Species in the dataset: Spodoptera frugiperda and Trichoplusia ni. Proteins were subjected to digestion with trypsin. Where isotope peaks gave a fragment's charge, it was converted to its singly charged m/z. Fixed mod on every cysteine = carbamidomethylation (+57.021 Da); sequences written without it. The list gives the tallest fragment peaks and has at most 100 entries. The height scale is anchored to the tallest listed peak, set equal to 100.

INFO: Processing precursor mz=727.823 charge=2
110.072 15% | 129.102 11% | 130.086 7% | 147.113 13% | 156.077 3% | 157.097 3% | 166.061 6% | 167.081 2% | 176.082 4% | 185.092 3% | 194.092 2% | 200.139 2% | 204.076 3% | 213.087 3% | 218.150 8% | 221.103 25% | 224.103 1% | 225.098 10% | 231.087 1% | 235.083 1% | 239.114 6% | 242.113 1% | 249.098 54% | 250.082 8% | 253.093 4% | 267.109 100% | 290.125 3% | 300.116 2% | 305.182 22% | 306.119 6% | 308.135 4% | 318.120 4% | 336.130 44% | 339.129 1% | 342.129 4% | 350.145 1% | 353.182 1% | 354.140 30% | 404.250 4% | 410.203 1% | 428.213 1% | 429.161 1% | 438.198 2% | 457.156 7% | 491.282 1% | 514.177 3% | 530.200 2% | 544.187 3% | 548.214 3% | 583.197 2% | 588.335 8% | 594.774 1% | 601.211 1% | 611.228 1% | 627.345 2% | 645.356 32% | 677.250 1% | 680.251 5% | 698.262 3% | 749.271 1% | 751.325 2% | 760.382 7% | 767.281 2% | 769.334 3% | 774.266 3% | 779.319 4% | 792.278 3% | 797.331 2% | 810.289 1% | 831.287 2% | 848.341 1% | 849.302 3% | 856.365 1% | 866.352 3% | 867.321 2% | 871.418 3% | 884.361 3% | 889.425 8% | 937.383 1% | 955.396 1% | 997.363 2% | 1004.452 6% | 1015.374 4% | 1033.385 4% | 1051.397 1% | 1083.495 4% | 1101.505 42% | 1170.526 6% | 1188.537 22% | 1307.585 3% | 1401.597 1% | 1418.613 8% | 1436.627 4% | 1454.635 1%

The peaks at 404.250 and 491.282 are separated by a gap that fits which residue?
Observed 87.032, residue mass 87.032, matched to serine (S).

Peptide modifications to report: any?
No, nothing to report.

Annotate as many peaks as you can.
147.113 is y1, 218.150 is y2, 305.182 is y3, 404.250 is y4, 491.282 is y5, 588.335 is y6, 645.356 is y7, 760.382 is y8, 889.425 is y9, 1004.452 is y10, 1101.505 is y11, 1188.537 is y12, 594.774 is y12++, 267.109 is b2, 354.140 is b3, 810.289 is b7, 1051.397 is b10, 129.102 is y1-H2O, 130.086 is y1-NH3, 200.139 is y2-H2O, 627.345 is y7-H2O, 871.418 is y9-H2O, 1083.495 is y11-H2O, 1170.526 is y12-H2O, 1307.585 is y13-H2O, 249.098 is b2-H2O, 336.130 is b3-H2O, 548.214 is b5-H2O, 677.250 is b6-H2O, 792.278 is b7-H2O, 849.302 is b8-H2O, 1033.385 is b10-H2O, 239.114 is a2, 1454.635 is prec, 157.097 is internal SP-CO, 167.081 is internal SP-H2O, 185.092 is internal SP, 213.087 is internal PD, 224.103 is internal GPS-H2O, 225.098 is internal HS, 242.113 is internal GPS, 300.116 is internal SPD, 342.129 is internal PDE, 429.161 is internal SPDE, 457.156 is internal PDED, 514.177 is internal PDEDG, 611.228 is internal PDEDGP, 110.072 is immonium H

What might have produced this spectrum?
EHSPDEDGPSVSAK (confidence 99%)